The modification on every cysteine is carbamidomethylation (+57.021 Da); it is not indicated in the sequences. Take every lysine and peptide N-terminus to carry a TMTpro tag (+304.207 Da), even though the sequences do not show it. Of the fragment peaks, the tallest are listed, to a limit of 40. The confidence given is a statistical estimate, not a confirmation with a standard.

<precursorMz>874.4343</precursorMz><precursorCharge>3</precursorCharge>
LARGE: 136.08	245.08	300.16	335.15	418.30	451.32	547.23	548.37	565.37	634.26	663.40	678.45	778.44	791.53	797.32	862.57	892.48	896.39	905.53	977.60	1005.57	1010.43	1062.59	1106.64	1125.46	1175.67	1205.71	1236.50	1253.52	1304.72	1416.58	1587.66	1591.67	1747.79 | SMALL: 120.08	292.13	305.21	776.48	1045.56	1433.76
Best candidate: LFLLADEVYQDNVYSPDCR
How sure: firm
Modifications: only the fixed ones
Molecular formula: C111[13C]7H178N26[15N]2O37S
Calculated monoisotopic mass: 2620.2804 Da
Mass error: +0.3 ppm
Share of listed intensity explained: 65%
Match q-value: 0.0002
Observed mass: 2620.281 Da
Stretches of unproven order: P16-D17, C18-R19
Assigned peaks: 335.15 (y2 +CR) | 547.23 (y4 +PD) | 634.26 (y5 +S) | 797.32 (y6 +Y) | 896.39 (y7 +V) | 1010.43 (y8 +N) | 1125.46 (y9 +D) | 1253.52 (y10 +Q) | 1416.58 (y11 +Y) | 418.30 (b1 +L) | 565.37 (b2 +F) | 678.45 (b3 +L) | 791.53 (b4 +L) | 862.57 (b5 +A) | 977.60 (b6 +D) | 1106.64 (b7 +E) | 1205.71 (b8 +V) | 1236.50 (y10-NH3) | 245.08 (internal DE) | 292.13 (internal YQ) | 300.16 (internal LAD) | 120.08 (imm. F) | 136.08 (imm. Y) | 305.21 (cleaved tag)

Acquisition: Sampled organism(s): Rattus norvegicus. The sample: material: hippocampus; time: aged (70 weeks old at start); tmt mix: ethanol gavage and water gavage rats; fraction: 17. The peptides come from proteins digested with trypsin. Analysis was carried out on Q Exactive HF.